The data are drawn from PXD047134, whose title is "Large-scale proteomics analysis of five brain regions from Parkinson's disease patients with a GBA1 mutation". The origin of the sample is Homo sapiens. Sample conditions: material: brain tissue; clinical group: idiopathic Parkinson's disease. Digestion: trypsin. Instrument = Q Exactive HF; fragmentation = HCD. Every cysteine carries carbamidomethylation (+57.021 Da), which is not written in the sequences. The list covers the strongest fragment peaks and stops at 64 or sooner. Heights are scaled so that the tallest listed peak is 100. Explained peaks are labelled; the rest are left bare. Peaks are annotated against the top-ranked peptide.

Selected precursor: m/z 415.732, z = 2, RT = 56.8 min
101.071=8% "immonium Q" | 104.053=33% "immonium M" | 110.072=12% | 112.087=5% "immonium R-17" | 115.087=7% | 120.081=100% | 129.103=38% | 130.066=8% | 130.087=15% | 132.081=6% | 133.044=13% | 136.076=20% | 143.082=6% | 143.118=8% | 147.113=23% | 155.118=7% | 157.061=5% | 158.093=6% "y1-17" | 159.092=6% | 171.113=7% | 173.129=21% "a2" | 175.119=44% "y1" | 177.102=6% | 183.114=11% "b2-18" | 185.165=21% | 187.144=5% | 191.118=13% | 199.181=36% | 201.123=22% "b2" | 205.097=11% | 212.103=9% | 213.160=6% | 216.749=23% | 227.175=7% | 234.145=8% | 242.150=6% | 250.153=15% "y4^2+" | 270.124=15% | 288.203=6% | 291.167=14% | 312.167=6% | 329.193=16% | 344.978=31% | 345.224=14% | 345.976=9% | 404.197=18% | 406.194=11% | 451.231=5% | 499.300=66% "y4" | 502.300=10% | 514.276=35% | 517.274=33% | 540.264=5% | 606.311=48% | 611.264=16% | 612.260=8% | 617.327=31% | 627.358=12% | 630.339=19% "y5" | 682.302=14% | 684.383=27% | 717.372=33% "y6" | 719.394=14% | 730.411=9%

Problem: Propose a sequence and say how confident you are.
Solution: LSMPVQR
Confidence: highly likely
Also possible: nothing close

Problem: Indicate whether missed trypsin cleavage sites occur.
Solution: No.

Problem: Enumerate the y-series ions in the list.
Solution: y1, y4, y5 and y6.